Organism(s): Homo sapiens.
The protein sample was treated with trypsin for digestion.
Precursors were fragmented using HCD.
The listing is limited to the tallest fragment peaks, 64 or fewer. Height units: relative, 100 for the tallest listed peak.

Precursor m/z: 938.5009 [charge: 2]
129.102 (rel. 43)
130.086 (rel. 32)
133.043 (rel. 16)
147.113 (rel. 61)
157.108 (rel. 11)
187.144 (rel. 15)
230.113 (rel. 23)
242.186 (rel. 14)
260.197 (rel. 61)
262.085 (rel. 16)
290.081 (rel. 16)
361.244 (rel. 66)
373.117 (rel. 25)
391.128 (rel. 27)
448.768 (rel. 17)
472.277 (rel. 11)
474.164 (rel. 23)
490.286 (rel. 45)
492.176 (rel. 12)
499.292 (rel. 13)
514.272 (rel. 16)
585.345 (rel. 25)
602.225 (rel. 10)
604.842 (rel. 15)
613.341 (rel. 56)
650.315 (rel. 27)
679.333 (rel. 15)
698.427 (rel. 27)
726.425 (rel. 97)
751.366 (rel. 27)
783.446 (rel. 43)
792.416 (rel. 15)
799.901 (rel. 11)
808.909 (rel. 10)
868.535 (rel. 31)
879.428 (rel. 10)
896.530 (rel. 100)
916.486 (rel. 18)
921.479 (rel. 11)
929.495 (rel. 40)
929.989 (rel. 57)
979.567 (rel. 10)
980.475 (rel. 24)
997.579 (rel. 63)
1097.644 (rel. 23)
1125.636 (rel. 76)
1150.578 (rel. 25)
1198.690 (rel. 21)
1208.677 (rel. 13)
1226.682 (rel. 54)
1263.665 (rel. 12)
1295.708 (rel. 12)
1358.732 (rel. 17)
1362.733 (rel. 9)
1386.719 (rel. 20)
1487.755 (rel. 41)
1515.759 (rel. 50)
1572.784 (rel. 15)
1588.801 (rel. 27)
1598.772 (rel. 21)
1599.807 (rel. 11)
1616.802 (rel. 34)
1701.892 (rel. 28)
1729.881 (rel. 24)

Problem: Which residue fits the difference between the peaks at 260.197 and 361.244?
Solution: The separation is 101.047, consistent with threonine (T) at residue mass 101.048.

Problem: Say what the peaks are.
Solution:
m/z 147.113: y1+
m/z 260.197: y2+
m/z 361.244: y3+
m/z 490.286: y4+
m/z 650.315: y5+
m/z 751.366: y6+
m/z 879.428: y7+
m/z 980.475: y8+
m/z 1150.578: y10+
m/z 1263.665: y11+
m/z 1362.733: y12+
m/z 514.272: b4+
m/z 613.341: b5+
m/z 726.425: b6+
m/z 783.446: b7+
m/z 896.530: b8+
m/z 448.768: b8++
m/z 997.579: b9+
m/z 499.292: b9++
m/z 1125.636: b10+
m/z 1226.682: b11+
m/z 1386.719: b12+
m/z 1515.759: b13+
m/z 1616.802: b14+
m/z 808.909: b14++
m/z 1729.881: b15+
m/z 129.102: y1-H2O+
m/z 130.086: y1-NH3+
m/z 242.186: y2-H2O+
m/z 472.277: y4-H2O+
m/z 1701.892: y15-H2O+
m/z 979.567: b9-H2O+
m/z 1208.677: b11-H2O+
m/z 604.842: b11-H2O++
m/z 799.901: b14-H2O++
m/z 585.345: a5+
m/z 698.427: a6+
m/z 868.535: a8+
m/z 1097.644: a10+
m/z 1198.690: a11+
m/z 1487.755: a13+
m/z 1588.801: a14+
m/z 929.495: parent-H2O++
m/z 929.989: parent-NH3++
m/z 230.113: internal QT
m/z 262.085: internal TC(cam)
m/z 290.081: internal C(cam)E
m/z 373.117: internal TC(cam)E-H2O
m/z 391.128: internal TC(cam)E
m/z 492.176: internal TC(cam)ET
m/z 133.043: immonium C(cam)

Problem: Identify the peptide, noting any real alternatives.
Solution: RQTQVLGLTQTC(cam)ETLK
Estimated probability: 0.99